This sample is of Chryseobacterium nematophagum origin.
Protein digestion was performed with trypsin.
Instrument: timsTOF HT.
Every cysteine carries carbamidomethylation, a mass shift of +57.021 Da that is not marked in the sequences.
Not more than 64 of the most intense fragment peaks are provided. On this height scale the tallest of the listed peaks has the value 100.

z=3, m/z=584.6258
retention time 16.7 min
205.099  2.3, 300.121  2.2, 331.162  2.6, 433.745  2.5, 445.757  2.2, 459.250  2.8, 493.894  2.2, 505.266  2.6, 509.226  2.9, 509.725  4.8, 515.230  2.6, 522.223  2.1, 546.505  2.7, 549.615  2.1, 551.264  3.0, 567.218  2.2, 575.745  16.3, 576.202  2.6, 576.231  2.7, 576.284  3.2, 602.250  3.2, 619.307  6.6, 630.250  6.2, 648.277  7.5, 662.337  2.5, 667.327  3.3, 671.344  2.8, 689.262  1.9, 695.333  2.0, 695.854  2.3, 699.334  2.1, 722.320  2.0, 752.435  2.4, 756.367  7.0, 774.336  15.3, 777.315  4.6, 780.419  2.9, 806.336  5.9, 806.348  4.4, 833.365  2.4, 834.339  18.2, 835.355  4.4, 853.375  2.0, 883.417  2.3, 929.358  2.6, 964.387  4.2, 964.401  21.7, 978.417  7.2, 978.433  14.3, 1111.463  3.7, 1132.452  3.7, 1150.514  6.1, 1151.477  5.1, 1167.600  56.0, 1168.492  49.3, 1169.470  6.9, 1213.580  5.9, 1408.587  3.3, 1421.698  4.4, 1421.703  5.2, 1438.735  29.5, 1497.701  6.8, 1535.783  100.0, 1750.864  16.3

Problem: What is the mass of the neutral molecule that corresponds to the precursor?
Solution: 1750.856 Da, obtained as 3 × (m/z − 1.00728).

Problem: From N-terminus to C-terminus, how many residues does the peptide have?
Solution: Length: 16 residues.

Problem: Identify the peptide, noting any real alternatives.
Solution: SEPPKENTIHNSSPSK (0.99)

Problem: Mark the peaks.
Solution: 1535.783 [y14]; 1438.735 [y13]; 756.367 [y7]; 619.307 [y6]; 1213.580 [y11]; 1421.703 [y13-NH3]; 671.344 [y12^2]; 505.266 [y5]; 662.337 [y12-H2O^2]; 883.417 [b8]

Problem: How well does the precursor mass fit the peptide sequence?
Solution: Calculated m/z 584.6235 implies an error of +4.0 ppm.

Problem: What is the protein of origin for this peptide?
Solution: ABC transporter ATP-binding protein (D1632_16705, A0A3M7L7G2), residues 542 to 557.